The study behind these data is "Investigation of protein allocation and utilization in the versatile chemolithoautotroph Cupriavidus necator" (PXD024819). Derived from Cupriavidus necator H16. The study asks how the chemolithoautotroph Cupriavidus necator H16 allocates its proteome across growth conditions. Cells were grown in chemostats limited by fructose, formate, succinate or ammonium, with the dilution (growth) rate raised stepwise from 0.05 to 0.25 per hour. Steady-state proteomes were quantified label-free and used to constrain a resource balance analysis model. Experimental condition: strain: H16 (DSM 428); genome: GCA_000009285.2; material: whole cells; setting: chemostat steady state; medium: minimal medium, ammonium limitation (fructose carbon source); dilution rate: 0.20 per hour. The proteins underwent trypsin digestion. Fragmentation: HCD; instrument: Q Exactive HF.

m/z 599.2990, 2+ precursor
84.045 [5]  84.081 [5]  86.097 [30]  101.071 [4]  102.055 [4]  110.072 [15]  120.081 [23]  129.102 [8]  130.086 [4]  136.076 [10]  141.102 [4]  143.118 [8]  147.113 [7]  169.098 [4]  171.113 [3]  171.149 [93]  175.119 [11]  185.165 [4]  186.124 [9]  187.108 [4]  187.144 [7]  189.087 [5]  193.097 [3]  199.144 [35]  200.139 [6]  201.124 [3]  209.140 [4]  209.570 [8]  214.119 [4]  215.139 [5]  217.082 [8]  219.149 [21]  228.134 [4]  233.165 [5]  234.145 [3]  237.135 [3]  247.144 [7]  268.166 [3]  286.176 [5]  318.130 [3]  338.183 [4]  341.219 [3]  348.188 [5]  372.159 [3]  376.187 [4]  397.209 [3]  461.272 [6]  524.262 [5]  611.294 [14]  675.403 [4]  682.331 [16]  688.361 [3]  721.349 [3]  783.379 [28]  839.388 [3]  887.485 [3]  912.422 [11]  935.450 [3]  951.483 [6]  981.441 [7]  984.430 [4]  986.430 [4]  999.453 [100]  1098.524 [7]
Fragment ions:
| m/z | ion |
|---|---|
| 175.119 | y1 +R |
| 338.183 | y2 +Y |
| 524.262 | y3 +W |
| 611.294 | y4 +S |
| 682.331 | y5 +A |
| 783.379 | y6 +T |
| 912.422 | y7 +E |
| 999.453 | y8 +S |
| 1098.524 | y9 +V |
| 199.144 | b2 +VV |
| 286.176 | b3 +S |
| 981.441 | y8-H2O |
| 268.166 | b3-H2O |
| 397.209 | b4-H2O |
| 171.149 | a2 |
| 169.098 | internal VS-H2O |
| 187.108 | internal VS |
| 189.087 | internal SE-CO |
| 217.082 | internal SE |
| 318.130 | internal SET |
| 84.045 | immonium E-H2O |
| 102.055 | immonium E |
| 136.076 | immonium Y |
Top candidate: VVSETASWYR - very strong
Mods: none
Formula: C54H80N14O17
Monoisotopic mass: 1196.5826 Da
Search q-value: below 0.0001
From protein: CDP-glucose 4,6-dehydratase (rfbG, Q0K7P9)
Location: 325-334
Species: Cupriavidus necator
Measured neutral mass: 1196.583 Da